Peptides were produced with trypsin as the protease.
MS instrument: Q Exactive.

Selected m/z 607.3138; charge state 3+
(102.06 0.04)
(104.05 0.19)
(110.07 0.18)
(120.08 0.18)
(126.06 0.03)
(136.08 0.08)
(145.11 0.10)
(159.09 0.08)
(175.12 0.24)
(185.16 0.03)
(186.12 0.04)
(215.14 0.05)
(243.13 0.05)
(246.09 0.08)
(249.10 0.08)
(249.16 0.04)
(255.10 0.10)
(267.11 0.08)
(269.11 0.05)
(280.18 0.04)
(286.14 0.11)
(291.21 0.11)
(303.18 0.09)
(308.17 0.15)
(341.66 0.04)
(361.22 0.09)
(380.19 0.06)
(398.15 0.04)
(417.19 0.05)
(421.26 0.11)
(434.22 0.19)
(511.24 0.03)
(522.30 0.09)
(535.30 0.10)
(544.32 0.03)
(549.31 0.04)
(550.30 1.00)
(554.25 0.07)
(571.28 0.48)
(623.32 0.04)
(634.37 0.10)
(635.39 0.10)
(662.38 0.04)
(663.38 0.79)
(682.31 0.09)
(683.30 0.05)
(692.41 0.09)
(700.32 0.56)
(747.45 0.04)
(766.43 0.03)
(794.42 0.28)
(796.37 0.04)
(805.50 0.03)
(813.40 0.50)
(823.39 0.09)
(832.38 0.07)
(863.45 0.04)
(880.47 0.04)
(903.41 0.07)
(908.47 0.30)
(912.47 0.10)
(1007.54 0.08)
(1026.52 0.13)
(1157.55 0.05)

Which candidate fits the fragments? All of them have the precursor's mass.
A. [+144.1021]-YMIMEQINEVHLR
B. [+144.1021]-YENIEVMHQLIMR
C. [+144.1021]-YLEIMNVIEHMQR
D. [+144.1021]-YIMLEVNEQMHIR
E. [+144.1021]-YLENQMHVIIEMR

C ([+144.1021]-YLEIMNVIEHMQR). A count of matched b and y ions gives 2 for A, 2 for B, 17 for C, 7 for D and 4 for E.

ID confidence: high
Fragment matches: 175.12 y1, 303.18 y2, 434.22 y3, 571.28 y4, 286.14 y4(2+), 700.32 y5, 813.40 y6, 912.47 y7, 1026.52 y8, 1157.55 y9, 308.17 b1, 421.26 b2, 550.30 b3, 663.38 b4, 794.42 b5, 908.47 b6, 1007.54 b7, 417.19 y3-NH3, 554.25 y4-NH3, 682.31 y5-H2O, 683.30 y5-NH3, 341.66 y5-H2O(2+), 280.18 a1, 522.30 a3, 635.39 a4, 766.43 a5, 880.47 a6, 215.14 int LE-CO, 243.13 int LE, 246.09 int MN, 249.10 int EH-H2O, 267.11 int EH, 269.11 int HM, 380.19 int IEH, 398.15 int EHM, 102.06 imm E, 104.05 imm M, 110.07 imm H, 136.08 imm Y, 145.11 cleaved tag